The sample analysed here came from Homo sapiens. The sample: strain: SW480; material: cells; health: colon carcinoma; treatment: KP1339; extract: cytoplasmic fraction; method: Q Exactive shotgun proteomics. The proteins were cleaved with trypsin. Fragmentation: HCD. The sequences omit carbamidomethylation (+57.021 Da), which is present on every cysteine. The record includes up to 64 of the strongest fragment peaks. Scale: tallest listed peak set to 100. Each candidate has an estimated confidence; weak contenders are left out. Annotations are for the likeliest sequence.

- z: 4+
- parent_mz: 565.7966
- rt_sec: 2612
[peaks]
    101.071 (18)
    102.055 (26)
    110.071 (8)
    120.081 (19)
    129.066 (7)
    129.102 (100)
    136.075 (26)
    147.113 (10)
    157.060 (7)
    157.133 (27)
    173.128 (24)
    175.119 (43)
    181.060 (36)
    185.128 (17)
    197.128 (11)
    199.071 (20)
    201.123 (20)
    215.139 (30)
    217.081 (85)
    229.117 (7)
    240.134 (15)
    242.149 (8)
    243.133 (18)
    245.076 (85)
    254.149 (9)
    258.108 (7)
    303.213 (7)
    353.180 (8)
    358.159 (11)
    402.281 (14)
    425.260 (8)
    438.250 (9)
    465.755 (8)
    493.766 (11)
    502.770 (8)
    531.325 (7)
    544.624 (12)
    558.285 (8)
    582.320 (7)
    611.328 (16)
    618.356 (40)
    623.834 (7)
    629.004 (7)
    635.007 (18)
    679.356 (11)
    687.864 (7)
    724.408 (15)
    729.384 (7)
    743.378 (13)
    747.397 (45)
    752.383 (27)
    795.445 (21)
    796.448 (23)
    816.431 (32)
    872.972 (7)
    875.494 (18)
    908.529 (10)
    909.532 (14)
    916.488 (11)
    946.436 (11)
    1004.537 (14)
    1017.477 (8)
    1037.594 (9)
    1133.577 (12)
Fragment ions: 175.119 y1, 303.213 y2, 402.281 y3, 531.325 y4, 618.356 y5, 747.397 y6, 875.494 y7, 438.250 y7++, 1004.537 y8, 502.770 y8++, 1133.577 y9, 623.834 y10++, 687.864 y11++, 752.383 y12++, 816.431 y13++, 544.624 y13+++, 872.972 y14++, 582.320 y14+++, 916.488 y15++, 611.328 y15+++, 635.007 y16+++, 245.076 b2, 358.159 b3, 729.384 y6-H2O, 493.766 y8-H2O++, 558.285 y9-H2O++, 679.356 y11-NH3++, 743.378 y12-H2O++, 217.081 a2, 157.133 internal-LA-CO, 173.128 internal-SL-CO, 185.128 internal-LA, 201.123 internal-SL, 215.139 internal-EL-CO, 229.117 internal-EV, 242.149 internal-QL, 243.133 internal-EL, 258.108 internal-EQ, 101.071 immonium Q, 102.055 immonium E
Candidate: DELASLKEQLEEKESEVKR (confidence 99%)
Monoisotopic mass: 2259.1594 Da; Error: -0.9 ppm; Cleavages seen: 17 of 18; Source protein: Liprin-beta-1 (PPFIBP1, Q86W92); Organism: Homo sapiens; Precursor neutral mass: 2259.157 Da; Residues whose order the peaks leave open: D1-E2